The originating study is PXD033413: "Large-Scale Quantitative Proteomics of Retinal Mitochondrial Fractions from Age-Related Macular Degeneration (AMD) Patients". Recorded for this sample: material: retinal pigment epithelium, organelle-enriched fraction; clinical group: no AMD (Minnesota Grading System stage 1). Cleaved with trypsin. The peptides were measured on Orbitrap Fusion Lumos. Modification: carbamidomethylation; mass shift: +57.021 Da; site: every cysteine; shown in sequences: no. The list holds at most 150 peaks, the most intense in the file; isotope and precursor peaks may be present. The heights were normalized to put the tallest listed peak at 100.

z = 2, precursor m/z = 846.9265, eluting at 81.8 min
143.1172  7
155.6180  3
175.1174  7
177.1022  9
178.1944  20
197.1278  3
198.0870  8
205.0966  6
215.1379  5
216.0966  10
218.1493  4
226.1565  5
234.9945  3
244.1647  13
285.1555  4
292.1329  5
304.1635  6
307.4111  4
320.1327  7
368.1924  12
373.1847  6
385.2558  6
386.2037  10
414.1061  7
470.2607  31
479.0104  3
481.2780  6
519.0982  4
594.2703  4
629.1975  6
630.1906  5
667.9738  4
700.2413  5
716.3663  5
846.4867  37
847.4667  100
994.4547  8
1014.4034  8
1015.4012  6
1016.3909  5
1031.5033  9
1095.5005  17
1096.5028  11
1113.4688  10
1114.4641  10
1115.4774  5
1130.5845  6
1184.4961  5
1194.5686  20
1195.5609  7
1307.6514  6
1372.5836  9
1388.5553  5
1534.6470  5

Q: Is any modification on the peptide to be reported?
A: Yes, this peptide has oxidation on M10.

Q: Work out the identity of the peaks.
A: 244.1647 y2 +PK; 470.2607 y4 +PE; 716.3663 y6 +M(ox)V; 994.4547 y8 +YD; 1095.5005 y9 +T; 1194.5686 y10 +V; 1307.6514 y11 +L; 285.1555 b3 +GIN; 386.2037 b4 +T; 226.1565 y2-H2O; 1031.5033 y9-CH4SO; 368.1924 b4-H2O; 481.2780 b5-H2O; 143.1172 a2; 1096.5028 y9 isotope

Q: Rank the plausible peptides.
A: GINTLVTYDM(ox)VPEPK
Assignment confidence: 0.99
Other contenders: none

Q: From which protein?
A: Cytochrome c oxidase subunit 5A, mitochondrial (COX5A, P20674), residues 73 to 87.

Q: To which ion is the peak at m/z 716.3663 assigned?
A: The ion y6 accounts for m/z 716.3663: the last 6 residues (MVPEPK), charge 1+.

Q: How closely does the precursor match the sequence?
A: The calculated m/z is 846.9293, so the error is -3.3 ppm.

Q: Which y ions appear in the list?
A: y2, y4, y6, y8, y9, y10 and y11.